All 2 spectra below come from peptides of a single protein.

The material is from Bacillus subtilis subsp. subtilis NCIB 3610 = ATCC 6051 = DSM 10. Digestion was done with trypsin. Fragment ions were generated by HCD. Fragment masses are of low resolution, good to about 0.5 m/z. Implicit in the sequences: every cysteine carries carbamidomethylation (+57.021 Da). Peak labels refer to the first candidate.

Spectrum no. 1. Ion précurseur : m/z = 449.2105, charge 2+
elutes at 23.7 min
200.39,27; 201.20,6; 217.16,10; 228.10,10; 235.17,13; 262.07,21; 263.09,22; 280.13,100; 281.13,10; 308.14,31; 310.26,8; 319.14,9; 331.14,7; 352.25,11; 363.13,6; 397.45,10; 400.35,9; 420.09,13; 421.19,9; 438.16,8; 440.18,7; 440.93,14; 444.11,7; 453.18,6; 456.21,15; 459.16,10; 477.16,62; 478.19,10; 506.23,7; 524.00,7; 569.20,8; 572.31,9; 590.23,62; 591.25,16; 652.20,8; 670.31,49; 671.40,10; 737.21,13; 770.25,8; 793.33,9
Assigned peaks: 262.07 is y2 +DK, 363.13 is y3 +T, 420.09 is y4 +G, 477.16 is y5 +G, 590.23 is y6 +I, 737.21 is y7 +F, 308.14 is b2 +CF, 459.16 is y5-H2O, 280.13 is a2, 440.18 is precursor-H2O++, 591.25 is y6 M+1
Candidate sequences:
1) CFIGGTDK (99%)

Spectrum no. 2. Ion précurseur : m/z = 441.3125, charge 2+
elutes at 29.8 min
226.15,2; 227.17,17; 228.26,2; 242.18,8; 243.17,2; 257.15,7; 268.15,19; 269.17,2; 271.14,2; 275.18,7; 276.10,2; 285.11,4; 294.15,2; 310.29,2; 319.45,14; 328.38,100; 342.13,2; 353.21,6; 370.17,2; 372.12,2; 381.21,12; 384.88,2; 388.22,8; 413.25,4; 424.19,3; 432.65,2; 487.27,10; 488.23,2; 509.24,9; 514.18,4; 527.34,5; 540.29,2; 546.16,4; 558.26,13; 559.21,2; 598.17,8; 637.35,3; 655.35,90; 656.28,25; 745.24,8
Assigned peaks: 275.18 is y2 +KK, 388.22 is y3 +L, 487.27 is y4 +V, 558.26 is y5 +A, 655.35 is y6 +P, 328.38 is y6++, 227.17 is b2 +LI, 257.15 is y2-H2O, 370.17 is y3-H2O, 637.35 is y6-H2O, 488.23 is y4 M+1, 559.21 is y5 M+1, 656.28 is y6 M+1
Candidate sequences:
1) LIPAVLKK (99%)

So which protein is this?
DEAD-box ATP-dependent RNA helicase CshB (cshB, P54475).

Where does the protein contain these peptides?
LIPAVLKK (34-41), CFIGGTDK (108-115).

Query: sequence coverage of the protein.
4%, that is 16 of 438 residues.